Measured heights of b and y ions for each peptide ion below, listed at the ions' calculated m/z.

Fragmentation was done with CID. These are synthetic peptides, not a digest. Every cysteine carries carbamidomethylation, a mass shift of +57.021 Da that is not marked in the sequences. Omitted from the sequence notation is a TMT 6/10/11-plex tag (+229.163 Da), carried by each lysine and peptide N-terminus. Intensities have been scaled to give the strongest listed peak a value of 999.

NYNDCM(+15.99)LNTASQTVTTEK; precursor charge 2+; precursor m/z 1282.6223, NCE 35
376.276	200	y1
606.366	200	y3
707.414	599	y4
736.346	999	b4
806.482	200	y5
896.377	100	b5
907.530	200	y6
1122.620	500	y8
1193.657	300	y9
1294.705	200	y10
1408.748	300	y11
1442.624	200	b10
1521.832	100	y12
1828.898	300	y14

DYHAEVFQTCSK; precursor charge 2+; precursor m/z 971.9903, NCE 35
345.197	400	b1
376.276	110	y1
463.308	160	y2
472.737	40	b6^2
508.260	250	b2
546.272	20	b7^2
549.794	60	y7^2
610.301	10	b8^2
623.338	350	y3
645.319	539	b3
716.357	430	b4
718.364	40	y10^2
724.386	480	y4
740.840	30	b10^2
784.356	90	b11^2
799.895	250	y11^2
845.399	889	b5
852.445	300	y5
944.468	739	b6
999.513	999	y6
1091.536	320	b7
1098.582	589	y7
1219.594	320	b8
1227.624	559	y8
1298.661	609	y9
1320.642	90	b9
1435.720	140	y10
1598.783	220	y11

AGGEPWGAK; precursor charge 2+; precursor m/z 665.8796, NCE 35
301.207	90	b1
358.229	50	b2
376.276	190	y1
415.250	80	b3
447.313	70	y2
504.334	160	y3
515.780	40	y8^2
544.293	779	b4
641.346	30	b5
690.414	40	y4
787.466	999	y5
827.425	100	b6
884.446	70	b7
916.509	30	y6
955.484	120	b8
973.530	90	y7
1030.552	150	y8

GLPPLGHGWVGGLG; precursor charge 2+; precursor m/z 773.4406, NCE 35
287.192	50	b1
400.276	240	b2
402.235	40	y5
451.276	130	b7^2
479.787	360	b8^2
497.328	20	b3
572.827	699	b9^2
588.314	30	y6
594.381	20	b4
622.361	999	b10^2
630.348	20	y13^2
645.336	40	y7
650.872	360	b11^2
679.383	769	b12^2
707.465	150	b5
735.925	809	b13^2
782.394	30	y8
839.416	60	y9
901.546	260	b7
958.567	90	b8
1049.553	20	y11
1144.646	80	b9
1146.605	300	y12
1243.715	10	b10

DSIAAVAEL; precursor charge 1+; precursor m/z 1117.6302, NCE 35
345.197	60	b1
432.229	90	b2
545.313	250	b3
616.350	480	b4
686.408	20	y7
687.387	919	b5
786.456	999	b6
857.493	739	b7
986.536	869	b8

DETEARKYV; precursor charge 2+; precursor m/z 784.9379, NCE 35
345.197	90	b1
433.276	70	y5^2
474.240	60	b2
548.322	150	y7^2
575.287	20	b3
612.843	999	y8^2
638.407	80	y3
644.867	70	b7^2
704.330	210	b4
726.398	260	b8^2
794.509	10	y4
865.546	210	y5
931.468	40	b6
994.588	20	y6
1095.636	50	y7
1224.679	60	y8

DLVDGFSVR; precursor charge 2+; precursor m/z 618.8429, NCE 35
175.119	10	y1
274.187	20	y2
345.197	120	b1
458.281	80	b2
508.288	20	y4
557.350	130	b3
565.309	999	y5
672.377	889	b4
680.336	60	y6
729.398	70	b5
779.405	70	y7
876.466	90	b6
892.489	140	y8
963.498	100	b7
1062.567	50	b8

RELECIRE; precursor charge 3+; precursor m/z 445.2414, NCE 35
148.060	49	y1
193.639	213	b1^2
258.161	344	b2^2
289.142	98	y4^2
304.162	213	y2
314.703	131	b3^2
353.663	33	y5^2
379.224	737	b4^2
386.271	98	b1
410.205	49	y6^2
417.246	999	y3
459.239	803	b5^2
515.314	442	b2
577.276	983	y4
593.832	344	b7^2
628.398	33	b3
706.319	262	y5
757.441	49	b4
819.403	180	y6
917.471	16	b5
948.445	33	y7

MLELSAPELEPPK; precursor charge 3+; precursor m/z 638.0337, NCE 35
237.168	40	y2^2
285.694	400	y3^2
350.216	10	y4^2
376.276	70	y1
471.279	10	y6^2
473.328	140	y2
474.295	40	b2
519.805	110	y7^2
555.324	10	y8^2
570.381	999	y3
598.840	30	y9^2
603.337	30	b3
699.424	100	y4
716.421	50	b4
803.453	40	b5
812.508	10	y5
874.491	480	b6
1100.586	60	b8
1213.670	10	b9
1342.713	160	b10

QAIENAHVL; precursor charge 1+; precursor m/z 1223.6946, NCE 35
358.229	10	b1
429.266	50	b2
542.350	70	b3
671.393	130	b4
682.352	20	y6
785.435	230	b5
795.436	20	y7
856.473	430	b6
866.473	40	y8
993.531	839	b7
1092.600	999	b8

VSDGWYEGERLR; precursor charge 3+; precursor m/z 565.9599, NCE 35
175.119	40	y1
222.656	70	y3^2
288.203	40	y2
315.688	200	y5^2
329.239	30	b1
380.209	20	y6^2
416.271	20	b2
444.304	30	y3
461.741	50	y7^2
531.298	490	b3
554.780	20	y8^2
583.291	999	y9^2
588.319	140	b4
630.368	50	y5
640.805	10	y10^2
684.321	90	y11^2
704.838	220	b10^2
759.411	30	y6
761.380	160	b11^2
774.398	220	b5
922.474	10	y7
937.462	40	b6
1066.504	60	b7
1252.568	30	b9

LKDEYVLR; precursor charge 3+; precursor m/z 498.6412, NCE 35
175.119	130	y1
288.203	10	y2
343.254	30	b1
350.760	50	b2^2
387.271	10	y3
408.273	999	b3^2
472.794	260	b4^2
550.335	90	y4
554.326	400	b5^2
576.335	90	y7^2
603.860	719	b6^2
660.402	579	b7^2
679.377	320	y5
794.404	20	y6

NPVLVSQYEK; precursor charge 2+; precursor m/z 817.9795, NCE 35
344.213	619	b1
376.276	350	y1
441.266	130	b2
442.240	60	y5^2
505.318	160	y2
540.334	380	b3
548.316	20	y7^2
646.377	80	y9^2
653.418	759	b4
668.382	290	y3
752.487	789	b5
796.440	250	y4
839.519	70	b6
883.472	889	y5
967.577	100	b7
982.541	490	y6
1095.625	300	y7
1130.641	80	b8
1194.693	30	y8
1259.683	230	b9
1291.746	999	y9

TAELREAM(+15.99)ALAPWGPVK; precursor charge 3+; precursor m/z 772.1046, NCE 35
286.702	60	y3^2
315.213	10	y4^2
331.218	30	b1
376.276	320	y1
400.745	30	b5^2
402.255	40	b2
408.252	40	y5^2
456.779	779	y6^2
465.266	20	b6^2
475.344	50	y2
492.297	170	y7^2
500.785	20	b7^2
531.298	240	b3
572.397	619	y3
574.303	70	b8^2
584.358	10	y9^2
609.821	150	b9^2
629.418	829	y4
644.382	20	b4
657.876	40	y10^2
666.363	310	b10^2
693.394	50	y11^2
701.882	969	b11^2
757.916	90	y12^2
800.483	20	b5
815.498	180	y5
835.966	40	y13^2
843.448	250	b13^2
871.958	509	b14^2
892.508	350	y14^2
912.550	999	y6
920.485	10	b15^2
929.525	30	b6
957.029	40	y15^2
970.019	150	b16^2
983.588	190	y7
992.548	50	y16^2
1000.562	20	b7
1096.672	30	y8
1147.598	10	b8
1167.709	30	y9
1218.635	10	b9
1314.744	30	y10
1331.719	80	b10
1385.781	50	y11
1402.756	340	b11